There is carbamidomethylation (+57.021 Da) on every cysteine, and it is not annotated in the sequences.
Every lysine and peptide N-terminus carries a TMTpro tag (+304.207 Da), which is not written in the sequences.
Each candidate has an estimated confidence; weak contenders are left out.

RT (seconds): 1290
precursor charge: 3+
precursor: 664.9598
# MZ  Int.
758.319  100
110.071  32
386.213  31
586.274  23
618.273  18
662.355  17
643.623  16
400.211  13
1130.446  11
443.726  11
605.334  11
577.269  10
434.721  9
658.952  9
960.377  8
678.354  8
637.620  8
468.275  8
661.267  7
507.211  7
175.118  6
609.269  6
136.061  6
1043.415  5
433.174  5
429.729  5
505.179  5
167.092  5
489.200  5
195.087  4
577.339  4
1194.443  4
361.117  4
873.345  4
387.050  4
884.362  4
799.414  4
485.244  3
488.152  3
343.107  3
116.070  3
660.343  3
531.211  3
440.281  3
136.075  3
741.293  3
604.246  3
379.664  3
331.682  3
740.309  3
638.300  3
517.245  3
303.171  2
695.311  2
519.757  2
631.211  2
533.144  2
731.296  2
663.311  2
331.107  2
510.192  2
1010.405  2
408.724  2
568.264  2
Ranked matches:
  YHGHSM[Oxidation]SDPGVSY[Phospho]R: 99%
Molecular formula: C76[13C]7H123N22[15N]2O29PS; Calculated mass: 1991.8522 Da; Precursor mass error: +2.7 ppm; Bonds covered: 12 of 13; Measured neutral mass: 1991.858 Da; Residues the ladder does not order: S12-Y13
Annotation: 110.071 Imm-H, 136.075 Imm-Y, 167.092 internal-HG-CO, 175.118 y1, 195.087 internal-HG, 303.171 b2²⁺, 331.682 b3²⁺, 379.664 y6²⁺, 400.211 b4²⁺, 434.721 b5-H2O²⁺, 440.281 a1, 443.726 b5²⁺, 468.275 b1, 488.152 y3-NH3, 505.179 y3, 517.245 b6²⁺, 577.339 a2, 604.246 y4, 605.334 b2, 609.269 b8-H2O²⁺, 618.273 b8²⁺, 643.623 prec-CH4SO³⁺, 658.952 prec-H2O³⁺, 661.267 y5, 662.355 b3, 695.311 b10²⁺, 740.309 y6-H2O, 741.293 y6-NH3, 758.319 y6, 799.414 b4, 873.345 y7, 960.377 y8, 1043.415 y9-CH4SO, 1130.446 y10-CH4SO, 1194.443 y10

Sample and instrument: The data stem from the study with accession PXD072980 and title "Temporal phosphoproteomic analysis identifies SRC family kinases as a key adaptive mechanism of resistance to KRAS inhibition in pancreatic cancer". Sample: Homo sapiens. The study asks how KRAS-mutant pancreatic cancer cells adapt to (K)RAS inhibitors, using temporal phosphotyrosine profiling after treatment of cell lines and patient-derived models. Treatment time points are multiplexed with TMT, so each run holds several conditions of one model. Experimental condition: material: pancreatic cancer cells. The protein sample was treated with trypsin for digestion. Peptides were fragmented with HCD and the spectra were recorded on Orbitrap Exploris 480.